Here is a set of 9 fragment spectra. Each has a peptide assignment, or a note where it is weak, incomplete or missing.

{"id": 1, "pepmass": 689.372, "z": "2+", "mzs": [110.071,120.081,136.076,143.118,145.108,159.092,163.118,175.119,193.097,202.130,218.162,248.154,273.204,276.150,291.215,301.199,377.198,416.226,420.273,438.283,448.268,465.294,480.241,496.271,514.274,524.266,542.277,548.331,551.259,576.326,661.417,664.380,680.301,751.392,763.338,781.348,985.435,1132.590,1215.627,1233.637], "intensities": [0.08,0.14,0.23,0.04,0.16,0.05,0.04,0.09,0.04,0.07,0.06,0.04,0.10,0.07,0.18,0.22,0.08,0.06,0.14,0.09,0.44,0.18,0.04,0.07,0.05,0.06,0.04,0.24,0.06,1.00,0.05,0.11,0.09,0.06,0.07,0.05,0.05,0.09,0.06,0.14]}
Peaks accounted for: nothing assigned
Proposed peptides: none found

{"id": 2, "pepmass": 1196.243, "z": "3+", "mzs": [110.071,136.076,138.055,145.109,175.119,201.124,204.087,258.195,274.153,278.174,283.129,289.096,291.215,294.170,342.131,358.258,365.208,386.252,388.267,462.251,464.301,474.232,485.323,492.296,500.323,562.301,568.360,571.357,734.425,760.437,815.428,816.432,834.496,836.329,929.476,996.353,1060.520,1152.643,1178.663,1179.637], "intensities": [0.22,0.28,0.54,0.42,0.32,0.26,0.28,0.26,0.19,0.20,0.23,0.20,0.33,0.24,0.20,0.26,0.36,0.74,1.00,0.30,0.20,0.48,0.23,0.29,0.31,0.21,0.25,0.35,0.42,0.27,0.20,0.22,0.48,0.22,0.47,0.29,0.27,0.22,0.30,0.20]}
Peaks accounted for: nothing assigned
Proposed peptides: not identified

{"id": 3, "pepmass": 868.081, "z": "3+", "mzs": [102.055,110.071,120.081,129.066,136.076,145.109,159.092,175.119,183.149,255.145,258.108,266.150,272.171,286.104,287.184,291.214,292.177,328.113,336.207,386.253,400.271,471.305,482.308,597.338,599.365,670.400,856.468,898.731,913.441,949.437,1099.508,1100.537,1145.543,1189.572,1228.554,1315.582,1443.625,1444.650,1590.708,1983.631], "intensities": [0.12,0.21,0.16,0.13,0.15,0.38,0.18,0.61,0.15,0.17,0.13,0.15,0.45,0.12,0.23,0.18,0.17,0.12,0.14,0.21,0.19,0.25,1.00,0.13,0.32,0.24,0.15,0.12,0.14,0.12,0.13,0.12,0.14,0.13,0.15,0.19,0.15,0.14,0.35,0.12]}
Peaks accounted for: nothing assigned
Proposed peptides: no peptide assigned

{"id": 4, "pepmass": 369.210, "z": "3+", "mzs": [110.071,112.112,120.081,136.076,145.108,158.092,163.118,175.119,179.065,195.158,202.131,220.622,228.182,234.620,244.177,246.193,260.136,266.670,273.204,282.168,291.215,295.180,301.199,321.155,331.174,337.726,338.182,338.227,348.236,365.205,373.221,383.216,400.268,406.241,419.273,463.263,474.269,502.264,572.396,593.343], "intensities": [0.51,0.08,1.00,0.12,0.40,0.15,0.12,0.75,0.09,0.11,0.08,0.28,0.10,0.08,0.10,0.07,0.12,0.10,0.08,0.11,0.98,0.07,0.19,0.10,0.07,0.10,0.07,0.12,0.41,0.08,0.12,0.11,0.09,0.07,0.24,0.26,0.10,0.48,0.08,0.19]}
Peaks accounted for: nothing assigned
Proposed peptides: unassigned

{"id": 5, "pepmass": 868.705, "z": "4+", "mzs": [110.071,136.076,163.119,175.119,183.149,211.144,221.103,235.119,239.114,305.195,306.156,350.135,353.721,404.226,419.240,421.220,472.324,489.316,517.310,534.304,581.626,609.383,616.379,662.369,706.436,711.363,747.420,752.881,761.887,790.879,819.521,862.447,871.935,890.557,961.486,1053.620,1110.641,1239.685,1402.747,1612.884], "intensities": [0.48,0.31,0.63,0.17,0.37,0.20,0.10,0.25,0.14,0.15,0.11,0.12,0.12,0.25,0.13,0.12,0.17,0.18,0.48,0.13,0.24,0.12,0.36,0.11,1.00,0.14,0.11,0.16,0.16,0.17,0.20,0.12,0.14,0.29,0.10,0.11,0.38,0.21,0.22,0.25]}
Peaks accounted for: nothing assigned
Proposed peptides: unassigned

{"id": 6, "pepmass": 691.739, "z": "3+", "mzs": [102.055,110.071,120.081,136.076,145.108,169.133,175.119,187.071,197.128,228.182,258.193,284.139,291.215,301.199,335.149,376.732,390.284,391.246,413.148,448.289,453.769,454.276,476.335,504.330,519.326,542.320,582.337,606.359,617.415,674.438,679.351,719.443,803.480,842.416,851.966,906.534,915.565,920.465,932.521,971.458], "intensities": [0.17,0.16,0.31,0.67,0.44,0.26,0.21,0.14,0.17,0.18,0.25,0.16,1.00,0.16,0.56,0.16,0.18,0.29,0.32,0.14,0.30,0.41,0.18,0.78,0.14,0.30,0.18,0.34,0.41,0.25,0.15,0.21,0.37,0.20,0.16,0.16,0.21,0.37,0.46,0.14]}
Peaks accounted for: nothing assigned
Proposed peptides: no reliable match

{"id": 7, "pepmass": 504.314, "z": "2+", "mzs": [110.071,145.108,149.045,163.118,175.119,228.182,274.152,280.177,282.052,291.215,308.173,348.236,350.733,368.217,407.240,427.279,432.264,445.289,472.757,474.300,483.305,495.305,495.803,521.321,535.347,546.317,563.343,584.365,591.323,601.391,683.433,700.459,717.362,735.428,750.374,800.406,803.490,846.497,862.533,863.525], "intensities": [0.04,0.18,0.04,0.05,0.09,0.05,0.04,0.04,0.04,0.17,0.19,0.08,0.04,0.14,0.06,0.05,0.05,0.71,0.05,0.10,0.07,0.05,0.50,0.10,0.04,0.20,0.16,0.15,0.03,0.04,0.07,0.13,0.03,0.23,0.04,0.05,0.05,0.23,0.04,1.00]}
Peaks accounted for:
291.215 → y1 +K[+144.1021]
348.236 → y2 +G
445.289 → y3 +P
563.343 → b4
427.279 → y3-H2O
535.347 → a4
495.305 → prec-H2O^2+
495.803 → prec-NH3^2+
110.071 → imm(H)
145.108 → intact tag
Proposed peptides:
1) [+144.1021]-IAPHPGK[+144.1021], probability 0.35

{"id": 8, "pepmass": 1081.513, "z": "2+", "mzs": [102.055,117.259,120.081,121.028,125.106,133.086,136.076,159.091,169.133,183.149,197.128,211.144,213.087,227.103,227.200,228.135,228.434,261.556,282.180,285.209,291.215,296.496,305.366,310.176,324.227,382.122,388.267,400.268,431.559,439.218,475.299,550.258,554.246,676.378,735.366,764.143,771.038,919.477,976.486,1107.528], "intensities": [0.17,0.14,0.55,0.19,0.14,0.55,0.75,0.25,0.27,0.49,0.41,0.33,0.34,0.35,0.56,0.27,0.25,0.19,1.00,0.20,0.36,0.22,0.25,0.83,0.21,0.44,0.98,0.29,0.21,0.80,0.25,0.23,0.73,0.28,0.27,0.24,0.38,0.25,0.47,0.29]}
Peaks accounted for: nothing assigned
Proposed peptides: unidentified

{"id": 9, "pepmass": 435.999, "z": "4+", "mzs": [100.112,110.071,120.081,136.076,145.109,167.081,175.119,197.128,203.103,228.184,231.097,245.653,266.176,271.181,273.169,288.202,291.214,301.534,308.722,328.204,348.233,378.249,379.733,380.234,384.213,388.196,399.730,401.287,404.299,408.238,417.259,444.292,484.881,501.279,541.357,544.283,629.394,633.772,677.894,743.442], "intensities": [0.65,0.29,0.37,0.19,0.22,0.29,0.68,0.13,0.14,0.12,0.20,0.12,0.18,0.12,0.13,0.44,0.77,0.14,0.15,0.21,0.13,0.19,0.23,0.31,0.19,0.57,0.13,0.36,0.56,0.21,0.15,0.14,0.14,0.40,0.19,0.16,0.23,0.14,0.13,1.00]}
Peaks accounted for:
291.214 → y1 +K[+144.1021]
404.299 → y2 +L
541.357 → y3 +H
271.181 → y3^2+
328.204 → y4^2+ +N
273.169 → b1 +[+144.1021]-Q
388.196 → b2 +D
501.279 → b3 +I
384.213 → y5-NH3^2+
110.071 → imm(H)
145.109 → intact tag
Proposed peptides:
1) [+144.1021]-QDILTEIENHLK[+144.1021], probability 0.95
Intensity explained: 33%
Backbone bonds with an ion: 7 of 11
Order not fixed by the main ion series: L4-E8

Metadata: Taxonomy: Mus musculus. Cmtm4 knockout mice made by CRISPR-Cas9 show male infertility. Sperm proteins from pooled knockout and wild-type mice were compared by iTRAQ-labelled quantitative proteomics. Pooled sperm proteins reduced with DTT, alkylated with iodoacetamide, trypsin digested overnight, iTRAQ labelled; analysed on a Q Exactive. Sample conditions: material: sperm; itraq mix: Cmtm4 knockout and wild type. The peptides result from digestion with trypsin. The data come from Q Exactive.